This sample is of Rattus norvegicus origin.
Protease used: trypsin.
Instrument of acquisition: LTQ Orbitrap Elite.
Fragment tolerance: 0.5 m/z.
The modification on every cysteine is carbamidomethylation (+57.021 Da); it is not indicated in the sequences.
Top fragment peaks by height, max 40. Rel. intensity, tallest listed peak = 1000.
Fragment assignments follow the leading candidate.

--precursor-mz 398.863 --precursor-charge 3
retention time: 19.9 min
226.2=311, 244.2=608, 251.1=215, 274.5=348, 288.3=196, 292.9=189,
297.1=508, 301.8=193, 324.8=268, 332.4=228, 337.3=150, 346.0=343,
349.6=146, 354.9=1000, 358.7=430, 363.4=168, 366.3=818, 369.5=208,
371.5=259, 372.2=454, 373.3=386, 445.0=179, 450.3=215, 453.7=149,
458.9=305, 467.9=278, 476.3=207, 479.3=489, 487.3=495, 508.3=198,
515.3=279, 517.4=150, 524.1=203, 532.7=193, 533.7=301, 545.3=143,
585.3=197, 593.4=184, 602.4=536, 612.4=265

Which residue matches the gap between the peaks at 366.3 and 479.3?
The observed gap, 113.0, agrees with the residue mass of leucine or isoleucine (L/I), 113.1.

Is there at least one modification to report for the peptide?
No, none.

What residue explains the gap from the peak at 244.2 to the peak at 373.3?
The difference is 129.1, which corresponds to glutamate (E), residue mass 129.0.

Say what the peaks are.
m/z 244.2: y2 +PK
m/z 373.3: y3 +E
m/z 487.3: y4 +N
m/z 602.4: y5 +D
m/z 301.8: y5++
m/z 358.7: y6++ +N
m/z 366.3: b3 +IHD
m/z 479.3: b4 +I
m/z 593.4: b5 +N
m/z 297.1: b5++
m/z 354.9: b6++ +D
m/z 476.3: b8++ +NE
m/z 226.2: y2-H2O
m/z 585.3: y5-NH3
m/z 288.3: b5-H2O++

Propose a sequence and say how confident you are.
IHDINDNEPK
How sure: 99%